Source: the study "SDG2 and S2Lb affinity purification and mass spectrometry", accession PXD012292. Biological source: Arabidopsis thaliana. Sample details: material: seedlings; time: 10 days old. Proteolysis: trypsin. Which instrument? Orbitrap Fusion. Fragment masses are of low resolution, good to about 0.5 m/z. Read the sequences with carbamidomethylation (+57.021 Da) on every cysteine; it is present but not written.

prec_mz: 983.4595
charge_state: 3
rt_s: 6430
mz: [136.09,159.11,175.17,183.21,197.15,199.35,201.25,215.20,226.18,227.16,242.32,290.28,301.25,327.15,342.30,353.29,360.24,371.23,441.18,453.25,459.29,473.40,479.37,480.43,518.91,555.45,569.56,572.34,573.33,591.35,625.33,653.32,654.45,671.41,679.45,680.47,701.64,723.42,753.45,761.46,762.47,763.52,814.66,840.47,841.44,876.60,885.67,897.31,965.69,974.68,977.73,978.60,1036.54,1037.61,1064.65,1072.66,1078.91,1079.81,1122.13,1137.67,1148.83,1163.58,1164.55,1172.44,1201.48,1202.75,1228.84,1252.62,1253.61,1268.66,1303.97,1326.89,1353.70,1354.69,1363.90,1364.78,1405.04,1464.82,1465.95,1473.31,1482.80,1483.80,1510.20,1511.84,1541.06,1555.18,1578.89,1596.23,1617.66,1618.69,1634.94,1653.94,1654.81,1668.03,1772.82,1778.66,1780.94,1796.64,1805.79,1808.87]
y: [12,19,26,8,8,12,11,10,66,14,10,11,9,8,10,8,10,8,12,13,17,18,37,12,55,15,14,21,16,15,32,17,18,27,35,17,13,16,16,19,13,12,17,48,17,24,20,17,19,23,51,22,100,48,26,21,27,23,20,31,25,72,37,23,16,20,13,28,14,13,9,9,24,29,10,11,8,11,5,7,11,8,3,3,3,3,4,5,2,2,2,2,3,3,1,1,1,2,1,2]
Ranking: {"VSNSALVSAFM[Oxidation]TELETDTPVSQGDYDR": "90%"}
PTMs: oxidation on M11; Elemental formula: C124H194N32O49S; Mass error: +5.9 ppm; Cleavages seen: 14 of 26; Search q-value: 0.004; Order taken from the database: V1-N3, S4-A5, S8-L14, E15-T16, P19-V20, G23-D24
Ions assigned: 136.09 (immonium Y), 159.11 (a2), 175.17 (y1), 290.28 (y2), 301.25 (b3), 360.24 (a4), 371.23 (b4-NH3), 441.18 (b5-H2O), 453.25 (y3), 459.29 (b5), 518.91 (y9(2+)), 569.56 (y10(2+)), 572.34 (b6), 625.33 (y5), 654.45 (b7-NH3), 671.41 (b7), 753.45 (y6), 840.47 (y7), 841.44 (y7 M+1), 977.73 (p-H2O(3+)), 1036.54 (y9), 1037.61 (y9 M+1), 1137.67 (y10), 1252.62 (y11), 1253.61 (y11 M+1), 1353.70 (y12 or b13), 1482.80 (y13), 1483.80 (y13 M+1), 1808.87 (y16-NH3)